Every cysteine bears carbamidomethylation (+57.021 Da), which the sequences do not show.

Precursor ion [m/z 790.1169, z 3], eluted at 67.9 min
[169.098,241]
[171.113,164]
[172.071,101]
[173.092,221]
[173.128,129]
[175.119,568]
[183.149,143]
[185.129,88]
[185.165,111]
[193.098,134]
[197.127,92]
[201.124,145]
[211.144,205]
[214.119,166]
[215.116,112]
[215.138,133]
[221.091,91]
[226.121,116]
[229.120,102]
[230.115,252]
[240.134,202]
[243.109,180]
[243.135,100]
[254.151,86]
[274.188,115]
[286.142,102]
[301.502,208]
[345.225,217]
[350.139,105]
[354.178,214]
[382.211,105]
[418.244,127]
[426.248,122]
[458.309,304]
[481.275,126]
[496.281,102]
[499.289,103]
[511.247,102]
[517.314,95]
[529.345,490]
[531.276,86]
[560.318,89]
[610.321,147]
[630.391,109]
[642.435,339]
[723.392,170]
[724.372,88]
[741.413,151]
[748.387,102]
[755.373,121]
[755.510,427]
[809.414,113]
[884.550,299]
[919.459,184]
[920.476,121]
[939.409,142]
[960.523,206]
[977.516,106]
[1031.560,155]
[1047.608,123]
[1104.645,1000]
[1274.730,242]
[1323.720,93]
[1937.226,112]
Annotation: 175.12 (y1+), 274.19 (y2+), 345.23 (y3+), 458.31 (y4+), 529.35 (y5+), 642.44 (y6+), 755.51 (y7+), 884.55 (y8+), 1047.61 (y9+), 1104.65 (y10+), 1274.73 (y12+), 173.09 (b2+), 230.12 (b3+), 499.29 (b6+), 741.41 (b8+), 382.21 (b5-H2O+), 481.28 (b6-H2O+), 610.32 (b7-H2O+), 723.39 (b8-H2O+), 169.10 (PA internal), 171.11 (GL internal), 183.15 (LP-CO internal), 185.13 (LA internal), 193.10 (GY-CO internal), 201.12 (VE-CO internal), 211.14 (LP internal), 215.14 (EL-CO internal), 221.09 (GY internal), 229.12 (VE internal), 243.11 (GQG internal), 243.14 (EL internal), 286.14 (GVE internal), 354.18 (PAGQ internal)
ID: TAGLGVELPAGQGIGYELLALAVR
Estimated confidence: 99%
Mods: none | Theoretical neutral mass: 2367.3162 Da | Precursor mass error: +5.3 ppm | Matched intensity: 66% | Bond coverage: 15 of 23 | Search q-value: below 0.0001 | Neutral mass: 2367.329 Da

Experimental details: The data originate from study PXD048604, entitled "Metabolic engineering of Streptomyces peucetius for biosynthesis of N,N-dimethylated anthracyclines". Sample from Streptomyces peucetius subsp. caesius. Enzyme used for proteolysis: trypsin. Instrument: Q Exactive HF; fragmentation: HCD.